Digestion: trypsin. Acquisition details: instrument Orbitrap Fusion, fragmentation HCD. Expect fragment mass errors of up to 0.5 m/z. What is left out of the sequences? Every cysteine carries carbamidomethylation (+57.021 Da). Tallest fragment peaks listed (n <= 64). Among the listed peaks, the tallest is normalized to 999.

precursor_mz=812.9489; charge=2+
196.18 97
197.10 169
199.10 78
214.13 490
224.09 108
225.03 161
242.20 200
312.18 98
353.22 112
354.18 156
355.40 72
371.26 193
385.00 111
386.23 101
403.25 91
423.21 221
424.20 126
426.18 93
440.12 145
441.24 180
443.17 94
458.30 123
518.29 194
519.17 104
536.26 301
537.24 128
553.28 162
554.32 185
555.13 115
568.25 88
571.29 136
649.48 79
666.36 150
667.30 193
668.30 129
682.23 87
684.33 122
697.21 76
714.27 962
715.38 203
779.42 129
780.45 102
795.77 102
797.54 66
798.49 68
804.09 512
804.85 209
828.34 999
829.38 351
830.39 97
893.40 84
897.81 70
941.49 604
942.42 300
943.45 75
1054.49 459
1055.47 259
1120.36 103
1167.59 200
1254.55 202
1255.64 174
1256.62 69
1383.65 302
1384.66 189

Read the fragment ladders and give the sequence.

Precursor m/z = 812.9489, charge = 2+, neutral mass = 1623.883 Da.

y ions read from the C-terminal end; the starting point is water plus a proton (19.018):
y(n) 403.25: +384.23 = an open gap
y(n) 518.29: +115.04 = D
y(n) 714.27: +195.98 = a gap that fits P + V (order open)
y(n) 828.34: +114.07 = N
y(n) 941.49: +113.15 = L/I
y(n) 1054.49: +113.00 = L/I
y(n) 1167.59: +113.10 = L/I
y(n) 1254.55: +86.96 = S
y(n) 1383.65: +129.10 = E
Beyond the last y ion, up to the whole peptide (MH+): 241.24 = a gap that fits K/Q + L/I (order open)

b ladder from the N-terminus, baseline proton = 1.007:
b2 242.20: +241.19 = a gap that fits K/Q + L/I (order open)
b3 371.26: +129.06 = E
b5 571.29: +200.03 = a gap that fits A + E, or L/I + S, or T + V (order open)
b6 684.33: +113.04 = L/I
b7 797.54: +113.21 = L/I

Result: [241.19 Da]ESLLLN[195.98 Da]D[384.23 Da], incomplete where a mass is shown. L is written for L/I.

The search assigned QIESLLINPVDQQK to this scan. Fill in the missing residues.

QI accounts for the 241.19 gap (calc. 241.143).
PV accounts for the 195.98 gap (calc. 196.121).
QQK accounts for the 384.23 gap (calc. 384.212).
Its calculated mass is 1623.883 Da, and the precursor gives 1623.883.

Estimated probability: 99%
Ions assigned:
m/z 214.13: a2
m/z 224.09: b2-H2O
m/z 225.03: b2-NH3
m/z 242.20: b2
m/z 354.18: b3-NH3
m/z 371.26: b3
m/z 403.25: y3
m/z 440.12: b4-H2O
m/z 441.24: b4-NH3
m/z 518.29: y4
m/z 553.28: b5-H2O
m/z 571.29: b5
m/z 666.36: b6-H2O
m/z 667.30: b6-NH3
m/z 684.33: b6
m/z 697.21: y6-NH3
m/z 714.27: y6
m/z 715.38: y6+i
m/z 779.42: b7-H2O
m/z 797.54: b7
m/z 804.09: p-H2O²⁺
m/z 828.34: y7
m/z 829.38: y7+i
m/z 893.40: b8-H2O
m/z 941.49: y8
m/z 942.42: y8+i
m/z 1054.49: y9
m/z 1055.47: y9+i
m/z 1167.59: y10
m/z 1254.55: y11
m/z 1255.64: y11+i
m/z 1383.65: y12
m/z 1384.66: y12+i